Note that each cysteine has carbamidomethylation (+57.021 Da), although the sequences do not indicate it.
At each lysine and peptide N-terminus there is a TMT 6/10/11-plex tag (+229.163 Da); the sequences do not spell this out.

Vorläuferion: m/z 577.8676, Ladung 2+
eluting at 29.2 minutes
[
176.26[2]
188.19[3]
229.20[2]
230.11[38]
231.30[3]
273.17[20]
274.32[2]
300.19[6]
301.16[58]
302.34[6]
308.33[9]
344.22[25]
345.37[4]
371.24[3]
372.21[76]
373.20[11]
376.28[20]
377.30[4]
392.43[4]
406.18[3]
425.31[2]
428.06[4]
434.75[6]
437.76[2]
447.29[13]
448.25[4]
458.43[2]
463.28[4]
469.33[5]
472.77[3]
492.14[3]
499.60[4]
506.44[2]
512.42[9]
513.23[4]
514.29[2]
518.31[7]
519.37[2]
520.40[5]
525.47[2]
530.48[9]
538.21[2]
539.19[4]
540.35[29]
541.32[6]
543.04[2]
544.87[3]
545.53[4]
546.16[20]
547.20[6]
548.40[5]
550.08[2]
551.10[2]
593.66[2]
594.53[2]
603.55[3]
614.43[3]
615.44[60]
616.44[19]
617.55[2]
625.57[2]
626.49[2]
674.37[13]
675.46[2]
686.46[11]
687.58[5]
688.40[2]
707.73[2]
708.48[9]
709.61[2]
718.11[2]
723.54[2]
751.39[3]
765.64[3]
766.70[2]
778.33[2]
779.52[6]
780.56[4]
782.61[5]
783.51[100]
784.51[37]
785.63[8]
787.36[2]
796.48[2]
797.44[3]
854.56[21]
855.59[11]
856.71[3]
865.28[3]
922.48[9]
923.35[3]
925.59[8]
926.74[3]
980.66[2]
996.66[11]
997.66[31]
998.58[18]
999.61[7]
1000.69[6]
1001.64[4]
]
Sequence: AAPAPAAK
Conf.: 0.99
Alternative assignments: n/a
Share of listed intensity explained: 61%
Backbone bonds with an ion: 7 of 7
Stretches of unproven order: none
Assigned peaks: a1 at 273.17 | b1 at 301.16 | y4++ at 308.33 | a2 at 344.22 | b2 at 372.21 | b2 isotope at 373.20 | y1 at 376.28 | y1 isotope at 377.30 | y2 at 447.29 | y2 isotope at 448.25 | b3 at 469.33 | y3 at 518.31 | y3 isotope at 519.37 | b4 at 540.35 | b4 isotope at 541.32 | y4 at 615.44 | y4 isotope at 616.44 | y5 at 686.46 | y5 isotope at 687.58 | b6 at 708.48 | b6 isotope at 709.61 | b7 at 779.52 | y6 at 783.51 | y6 isotope at 784.51 | y7 at 854.56 | y7 isotope at 855.59

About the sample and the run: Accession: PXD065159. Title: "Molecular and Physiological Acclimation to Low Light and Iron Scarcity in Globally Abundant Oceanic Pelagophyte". Organism of origin: Pelagomonas calceolata. Sample details: strain: CCMP1756; material: cells; medium: Aquil synthetic seawater; mixed conditions: iron replete, deplete and resupply at high and low light, day and night, plus pooled reference; fraction: 9. Peptides were produced with trypsin as the protease. Instrument and fragmentation method: LTQ Orbitrap Velos, CID. Fragment masses are of low resolution, good to about 0.5 m/z.